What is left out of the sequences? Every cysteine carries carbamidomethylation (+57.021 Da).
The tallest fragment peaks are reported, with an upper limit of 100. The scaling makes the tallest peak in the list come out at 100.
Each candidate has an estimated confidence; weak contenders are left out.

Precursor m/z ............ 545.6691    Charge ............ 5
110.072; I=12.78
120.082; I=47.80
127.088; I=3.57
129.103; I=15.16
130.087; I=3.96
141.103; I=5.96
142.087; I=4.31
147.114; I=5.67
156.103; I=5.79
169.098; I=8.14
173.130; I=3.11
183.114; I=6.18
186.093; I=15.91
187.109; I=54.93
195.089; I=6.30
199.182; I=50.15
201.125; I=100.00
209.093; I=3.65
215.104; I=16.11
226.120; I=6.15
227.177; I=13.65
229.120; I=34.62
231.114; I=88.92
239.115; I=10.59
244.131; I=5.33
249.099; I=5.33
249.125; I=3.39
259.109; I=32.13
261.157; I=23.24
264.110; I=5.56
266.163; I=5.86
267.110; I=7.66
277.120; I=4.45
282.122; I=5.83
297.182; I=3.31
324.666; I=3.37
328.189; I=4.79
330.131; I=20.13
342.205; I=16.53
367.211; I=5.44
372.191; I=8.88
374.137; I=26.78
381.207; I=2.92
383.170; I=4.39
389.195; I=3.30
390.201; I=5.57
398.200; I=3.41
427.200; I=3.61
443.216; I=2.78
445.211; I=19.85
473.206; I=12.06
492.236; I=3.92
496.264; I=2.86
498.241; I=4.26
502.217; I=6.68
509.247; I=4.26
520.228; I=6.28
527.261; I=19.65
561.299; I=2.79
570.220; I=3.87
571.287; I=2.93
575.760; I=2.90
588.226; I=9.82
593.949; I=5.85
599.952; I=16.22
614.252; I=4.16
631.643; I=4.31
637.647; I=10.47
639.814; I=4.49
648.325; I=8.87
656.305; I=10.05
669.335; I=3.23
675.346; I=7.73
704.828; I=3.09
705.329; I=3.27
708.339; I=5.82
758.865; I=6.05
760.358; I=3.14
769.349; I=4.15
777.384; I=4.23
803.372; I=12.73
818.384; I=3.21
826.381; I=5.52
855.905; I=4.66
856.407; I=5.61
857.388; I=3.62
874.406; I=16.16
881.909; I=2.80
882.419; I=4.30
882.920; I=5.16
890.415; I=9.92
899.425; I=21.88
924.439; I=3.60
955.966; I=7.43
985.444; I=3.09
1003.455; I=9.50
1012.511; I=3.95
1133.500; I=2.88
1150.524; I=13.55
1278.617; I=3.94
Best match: (pyro)-QFDVDILISGHTHKFEAFEHENK (prob. 0.99)
Modifications: cyclisation to pyroglutamate on the N-terminus
Formula: C124H178N32O38
Share of listed intensity explained: 84%
Bonds covered: 19 of 22
Neutral mass: 2723.309 Da
Order not shown by the fragments: Q1-F2, D5-I6, G10-H11
Ions assigned: IS internal (201.125), a2 (231.114), DV-CO internal (187.109), IL-CO internal (199.182), imm(F) (120.082), DI internal (229.120), b2 (259.109), b3 (374.137), y2 (261.157), y15²⁺ (899.425), DVD internal (330.131), a4 (445.211), y4 (527.261), DIL internal (342.205), y15³⁺ (599.952), y7 (874.406), DV internal (215.104), y1-H2O (129.103), IL internal (227.177), y9 (1150.524), imm(H) (110.072), y6 (803.372), b4 (473.206), HT internal (239.115), y16³⁺ (637.647), y5 (656.305), y15-H2O²⁺ (890.415), y8 (1003.455), y3-H2O (372.191), y17³⁺ (675.346), EH internal (267.110), y16²⁺ (955.966), GH internal (195.089), IS-H2O internal (183.114), y12²⁺ (758.865), HK internal (266.163), SGH internal (282.122), y11²⁺ (708.339), y1 (147.114), y7-H2O (856.407), y3 (390.201), SGH-H2O internal (264.110), THK internal (367.211), y2-NH3 (244.131), EH-H2O internal (249.099), VDI internal (328.189), y14²⁺ (855.905), y10²⁺ (639.814), FE internal (277.120), SGHT internal (383.170), y4-H2O (509.247), y1-NH3 (130.087), y17²⁺ (1012.511), y10 (1278.617), b5-H2O (570.220), y7-NH3 (857.388), FE-CO internal (249.125), y13-H2O²⁺ (818.384), IS-CO internal (173.130), y8-H2O (985.444), y9²⁺ (575.760), y9-NH3 (1133.500), DVDI internal (443.216)

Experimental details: Sample organism: Homo sapiens. Enzyme: trypsin. The peptide ions were fragmented by HCD.